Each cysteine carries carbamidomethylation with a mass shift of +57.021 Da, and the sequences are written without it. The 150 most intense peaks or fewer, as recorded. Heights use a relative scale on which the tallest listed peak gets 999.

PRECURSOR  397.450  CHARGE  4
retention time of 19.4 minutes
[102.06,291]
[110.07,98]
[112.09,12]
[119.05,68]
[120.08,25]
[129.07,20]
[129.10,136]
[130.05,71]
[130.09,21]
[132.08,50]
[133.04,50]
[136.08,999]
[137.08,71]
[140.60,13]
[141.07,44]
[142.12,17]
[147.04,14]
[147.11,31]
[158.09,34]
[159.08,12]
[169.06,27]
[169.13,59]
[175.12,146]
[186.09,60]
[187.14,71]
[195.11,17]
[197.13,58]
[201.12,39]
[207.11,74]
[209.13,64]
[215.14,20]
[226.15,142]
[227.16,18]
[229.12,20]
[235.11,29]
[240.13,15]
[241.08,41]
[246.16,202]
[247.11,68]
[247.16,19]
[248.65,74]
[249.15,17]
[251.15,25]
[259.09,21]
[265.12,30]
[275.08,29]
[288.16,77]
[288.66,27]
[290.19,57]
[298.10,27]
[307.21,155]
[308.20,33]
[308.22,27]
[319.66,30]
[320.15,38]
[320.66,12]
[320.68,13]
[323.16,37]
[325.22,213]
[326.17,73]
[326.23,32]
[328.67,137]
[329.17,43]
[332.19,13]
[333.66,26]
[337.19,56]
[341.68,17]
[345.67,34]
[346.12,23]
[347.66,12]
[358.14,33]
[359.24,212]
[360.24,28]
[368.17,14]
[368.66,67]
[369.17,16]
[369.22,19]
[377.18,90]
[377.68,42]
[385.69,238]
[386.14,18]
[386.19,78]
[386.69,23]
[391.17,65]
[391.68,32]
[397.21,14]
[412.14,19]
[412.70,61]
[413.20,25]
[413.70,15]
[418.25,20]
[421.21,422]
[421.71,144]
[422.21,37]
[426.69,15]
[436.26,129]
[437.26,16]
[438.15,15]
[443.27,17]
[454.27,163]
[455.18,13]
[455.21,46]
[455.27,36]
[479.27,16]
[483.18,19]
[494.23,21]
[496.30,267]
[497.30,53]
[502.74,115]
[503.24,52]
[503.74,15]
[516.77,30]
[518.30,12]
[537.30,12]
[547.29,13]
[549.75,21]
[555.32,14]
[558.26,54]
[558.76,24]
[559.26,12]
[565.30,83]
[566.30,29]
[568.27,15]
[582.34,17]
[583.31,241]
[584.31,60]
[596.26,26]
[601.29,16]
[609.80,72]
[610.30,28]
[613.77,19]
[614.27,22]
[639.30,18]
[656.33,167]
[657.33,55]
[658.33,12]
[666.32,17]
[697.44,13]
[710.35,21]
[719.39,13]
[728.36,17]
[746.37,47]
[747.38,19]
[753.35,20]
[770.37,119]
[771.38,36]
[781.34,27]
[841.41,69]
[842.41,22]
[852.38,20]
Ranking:
  KPVEEYANCHLAR: 0.99
Modified residues: only the fixed ones | Monoisotopic mass: 1585.7671 Da | Bonds covered: 11 of 12 | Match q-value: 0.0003 | Protein's organism: Homo sapiens | Measured neutral mass: 1585.771 Da | Stretches of unproven order: K1-P2
Interpreted peaks:
| m/z | ion |
|---|---|
| 175.12 | y1 |
| 246.16 | y2 |
| 359.24 | y3 |
| 496.30 | y4 |
| 248.65 | y4++ |
| 656.33 | y5 |
| 328.67 | y5++ |
| 770.37 | y6 |
| 385.69 | y6++ |
| 841.41 | y7 |
| 421.21 | y7++ |
| 502.74 | y8++ |
| 226.15 | b2 |
| 325.22 | b3 |
| 454.27 | b4 |
| 583.31 | b5 |
| 746.37 | b6 |
| 158.09 | y1-NH3 |
| 479.27 | y4-NH3 |
| 639.30 | y5-NH3 |
| 320.15 | y5-NH3++ |
| 753.35 | y6-NH3 |
| 377.18 | y6-NH3++ |
| 412.70 | y7-NH3++ |
| 494.23 | y8-NH3++ |
| 558.26 | y9-H2O++ |
| 209.13 | b2-NH3 |
| 307.21 | b3-H2O |
| 308.20 | b3-NH3 |
| 436.26 | b4-H2O |
| 565.30 | b5-H2O |
| 728.36 | b6-H2O |
| 555.32 | a5 |
| 169.13 | internal PV-CO |
| 186.09 | internal AN |
| 197.13 | internal PV |
| 201.12 | internal VE-CO |
| 207.11 | internal YA-CO |
| 229.12 | internal VE |
| 235.11 | internal YA |
| 241.08 | internal EE-H2O |
| 251.15 | internal HL |
| 259.09 | internal EE |
| 275.08 | internal NC |
| 298.10 | internal CH |
| 326.17 | internal PVE |
| 346.12 | internal ANC |
| 412.14 | internal NCH |
| 455.21 | internal PVEE |
| 483.18 | internal ANCH |
| 102.06 | Imm-E |
| 110.07 | Imm-H |
| 112.09 | Imm-R-NH3 |
| 133.04 | Imm-C(cam) |
| 136.08 | Imm-Y |
| 137.08 | Imm-Y 13C |
| 227.16 | b2 13C |
| 247.16 | y2 13C |
| 249.15 | y4++ 13C |
| 308.22 | b3-H2O 13C |
| 320.66 | y5-NH3++ 13C |
| 326.23 | b3 13C |
| 329.17 | y5++ 13C |
| 360.24 | y3 13C |
| 377.68 | y6-NH3++ 13C |
| 386.19 | y6++ 13C |
| 386.69 | y6++ 13C2 |
| 413.20 | y7-NH3++ 13C |
| 413.70 | y7-NH3++ 13C2 |
| 421.71 | y7++ 13C |
| 422.21 | y7++ 13C2 |
| 437.26 | b4-H2O 13C |
| 455.27 | b4 13C |
| 497.30 | y4 13C |
| 503.24 | y8++ 13C |
| 503.74 | y8++ 13C2 |
| 558.76 | y9-H2O++ 13C |
| 559.26 | y9-H2O++ 13C2 |
| 566.30 | b5-H2O 13C |
| 584.31 | b5 13C |
| 657.33 | y5 13C |
| 658.33 | y5 13C2 |
| 747.38 | b6 13C |
| 771.38 | y6 13C |
| 842.41 | y7 13C |

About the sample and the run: Species listed for the study: Homo sapiens and Mycobacterium tuberculosis H37Rv. Conditions of this sample: material: exhaled breath condensate; extract: total protein, trypsin digest. Digestion of the proteins employed trypsin. Instrument for these spectra: Q Exactive HF-X.